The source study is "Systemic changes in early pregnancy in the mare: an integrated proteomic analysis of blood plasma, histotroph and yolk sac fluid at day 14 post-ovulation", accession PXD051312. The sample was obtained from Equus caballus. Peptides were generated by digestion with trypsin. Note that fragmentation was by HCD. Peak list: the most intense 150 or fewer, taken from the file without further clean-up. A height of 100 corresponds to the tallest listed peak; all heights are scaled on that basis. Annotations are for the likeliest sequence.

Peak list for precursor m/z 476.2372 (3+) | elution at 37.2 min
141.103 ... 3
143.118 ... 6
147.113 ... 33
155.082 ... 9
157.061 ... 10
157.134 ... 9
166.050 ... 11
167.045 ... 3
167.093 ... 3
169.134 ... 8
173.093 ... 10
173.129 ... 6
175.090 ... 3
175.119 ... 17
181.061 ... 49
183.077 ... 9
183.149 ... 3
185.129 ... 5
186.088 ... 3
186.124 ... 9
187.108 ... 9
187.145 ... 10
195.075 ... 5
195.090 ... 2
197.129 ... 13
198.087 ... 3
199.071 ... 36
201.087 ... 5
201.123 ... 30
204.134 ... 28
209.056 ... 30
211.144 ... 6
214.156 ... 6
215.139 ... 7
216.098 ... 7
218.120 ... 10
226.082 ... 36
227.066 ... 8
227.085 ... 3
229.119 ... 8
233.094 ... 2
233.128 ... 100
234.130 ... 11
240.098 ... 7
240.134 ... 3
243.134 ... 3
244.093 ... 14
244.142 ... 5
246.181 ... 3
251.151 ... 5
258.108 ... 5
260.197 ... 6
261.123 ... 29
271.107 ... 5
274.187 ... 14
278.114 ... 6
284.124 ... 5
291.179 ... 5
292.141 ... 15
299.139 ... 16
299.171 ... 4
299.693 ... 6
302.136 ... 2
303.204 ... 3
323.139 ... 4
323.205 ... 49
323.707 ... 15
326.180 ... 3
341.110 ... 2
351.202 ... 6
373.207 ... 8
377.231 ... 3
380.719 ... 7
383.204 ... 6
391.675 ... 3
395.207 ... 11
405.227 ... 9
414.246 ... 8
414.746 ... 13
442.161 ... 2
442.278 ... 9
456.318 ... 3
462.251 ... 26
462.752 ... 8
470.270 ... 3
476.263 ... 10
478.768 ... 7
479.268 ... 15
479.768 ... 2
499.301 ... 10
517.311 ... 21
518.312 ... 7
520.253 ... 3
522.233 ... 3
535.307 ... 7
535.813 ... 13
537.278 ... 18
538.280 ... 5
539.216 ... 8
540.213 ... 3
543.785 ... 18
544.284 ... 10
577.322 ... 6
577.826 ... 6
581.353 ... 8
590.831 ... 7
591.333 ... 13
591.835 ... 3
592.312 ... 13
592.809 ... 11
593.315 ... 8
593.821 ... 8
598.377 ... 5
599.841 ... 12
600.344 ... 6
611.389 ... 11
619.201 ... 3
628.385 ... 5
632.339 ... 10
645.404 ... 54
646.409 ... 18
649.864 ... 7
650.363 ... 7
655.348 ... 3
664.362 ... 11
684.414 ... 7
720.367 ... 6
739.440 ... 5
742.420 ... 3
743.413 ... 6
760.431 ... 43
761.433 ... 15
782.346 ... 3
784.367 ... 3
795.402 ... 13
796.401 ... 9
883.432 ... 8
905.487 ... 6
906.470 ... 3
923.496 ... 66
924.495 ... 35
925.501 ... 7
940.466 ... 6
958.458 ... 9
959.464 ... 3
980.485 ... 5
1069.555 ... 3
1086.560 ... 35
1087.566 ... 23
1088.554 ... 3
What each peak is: y1 +K = 147.113 | y2 +G = 204.134 | y3 +V = 303.204 | y6 +SRV = 645.404 | y6^2 = 323.205 | y7 +D = 760.431 | y7^2 = 380.719 | y8 +Y = 923.496 | y8^2 = 462.251 | y9 +Y = 1086.560 | y9^2 = 543.785 | y10^2 +P = 592.312 | y10^3 = 395.207 | b2 +EN = 244.093 | y2-18 = 186.124 | y2-17 = 187.108 | y7-18 = 742.420 | y8-18 = 905.487 | y8-17 = 906.470 | b2-18 = 226.082 | b2-17 = 227.066 | b3-18 = 323.139 | a2 = 216.098 | int YYD = 442.161 | int SRVV = 442.278 | int YDSR = 522.233 | int PYYD = 539.216 | int PYYDSR = 782.346 | b2-18+i = 227.085 | y6^2+i = 323.707 | y8^2+i = 462.752 | y9^2+i = 544.284 | y10^2+i = 592.809 | y10^2+2i = 593.315 | y10^2+3i = 593.821 | y6+i = 646.409 | y7+i = 761.433 | y8+i = 924.495 | y8+2i = 925.501 | y9+i = 1087.566
Sequences that fit:
- ENPYYDSRVVGK: 99%
Chemical formula: C63H95N17O21 | Cleavages seen: 8 of 11 | Neutral mass: 1425.690 Da